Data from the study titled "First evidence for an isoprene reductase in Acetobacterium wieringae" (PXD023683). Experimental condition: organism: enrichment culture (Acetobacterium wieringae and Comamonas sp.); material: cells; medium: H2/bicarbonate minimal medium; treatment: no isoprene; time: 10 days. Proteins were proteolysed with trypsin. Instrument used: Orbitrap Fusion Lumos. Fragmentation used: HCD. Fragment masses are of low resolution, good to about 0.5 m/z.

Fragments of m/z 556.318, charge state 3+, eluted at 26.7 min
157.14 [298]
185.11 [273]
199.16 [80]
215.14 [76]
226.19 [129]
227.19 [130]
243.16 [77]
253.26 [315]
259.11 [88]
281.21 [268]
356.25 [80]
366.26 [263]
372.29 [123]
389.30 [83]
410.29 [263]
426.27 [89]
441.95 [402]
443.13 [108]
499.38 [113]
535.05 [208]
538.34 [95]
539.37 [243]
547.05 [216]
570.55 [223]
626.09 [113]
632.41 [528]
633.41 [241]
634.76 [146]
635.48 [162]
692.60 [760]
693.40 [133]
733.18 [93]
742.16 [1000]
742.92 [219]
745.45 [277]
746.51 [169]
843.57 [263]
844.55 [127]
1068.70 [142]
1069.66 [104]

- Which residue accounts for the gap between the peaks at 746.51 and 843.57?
  The gap is 97.06, which matches proline (P), residue mass 97.05.

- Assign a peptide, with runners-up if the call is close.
  #1 ALVDEAPKPLKEGATK | high

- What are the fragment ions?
  253.26 → y5 2+
633.41 → y6
746.51 → y7
843.57 → y8
1068.70 → y10
535.05 → y10 2+
570.55 → y11 2+
634.76 → y12 2+
692.60 → y13 2+
742.16 → y14 2+
185.11 → b2
626.09 → y12-H2O 2+
733.18 → y14-H2O 2+
157.14 → a2
844.55 → y8 M+1
1069.66 → y10 M+1

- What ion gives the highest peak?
  Identity of m/z 742.16: y14 2+ - the last 14 residues (VDEAPKPLKEGATK), charge 2+.

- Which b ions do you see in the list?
  b2.

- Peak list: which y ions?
  y5, y6, y7, y8, y10, y11, y12, y13 and y14.